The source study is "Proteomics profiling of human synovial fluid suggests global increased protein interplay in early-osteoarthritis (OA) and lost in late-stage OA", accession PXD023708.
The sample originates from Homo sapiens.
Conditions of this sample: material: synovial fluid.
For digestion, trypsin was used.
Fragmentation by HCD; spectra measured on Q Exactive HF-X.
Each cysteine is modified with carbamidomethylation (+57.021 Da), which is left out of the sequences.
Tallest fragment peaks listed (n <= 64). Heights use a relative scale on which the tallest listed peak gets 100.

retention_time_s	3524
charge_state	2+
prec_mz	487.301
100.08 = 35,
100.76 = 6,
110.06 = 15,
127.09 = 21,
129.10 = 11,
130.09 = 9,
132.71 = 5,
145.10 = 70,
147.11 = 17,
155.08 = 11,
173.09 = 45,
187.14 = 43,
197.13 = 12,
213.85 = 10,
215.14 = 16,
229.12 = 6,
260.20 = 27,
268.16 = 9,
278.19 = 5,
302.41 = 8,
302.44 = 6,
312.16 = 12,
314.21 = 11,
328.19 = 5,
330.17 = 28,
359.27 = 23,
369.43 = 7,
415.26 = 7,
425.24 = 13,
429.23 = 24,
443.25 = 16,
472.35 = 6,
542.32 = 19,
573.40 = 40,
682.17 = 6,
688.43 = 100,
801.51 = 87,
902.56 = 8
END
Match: ATLDTLVLK
Estimated confidence: confident, 99%
PTMs: none
Share of listed intensity explained: 79%
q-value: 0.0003
Protein match: Leucine-rich alpha-2-glycoprotein (LRG1, P02750)
Position in protein: 140-148
Taxon: Homo sapiens
Measured neutral mass: 972.587 Da
Termini: one end was not made by the enzyme
Order not shown by the fragments: none
Peak annotations:
  688.43 y6
  801.51 y7
  145.10 a2
  173.09 b2
  187.14 int(TL-28)
  573.40 y5
  330.17 int(TLD)
  260.20 y2
  429.23 int(DTLV)
  359.27 y3
  147.11 y1
  443.25 int(LDTL)
  215.14 int(TL)
  312.16 int(TLD-18)
  197.13 int(TL-18)
  314.21 int(TLV)
  129.10 y1-18
  155.08 b2-18
  130.09 y1-17
  268.16 b3-18
  902.56 y8
  229.12 int(LD)
  472.35 y4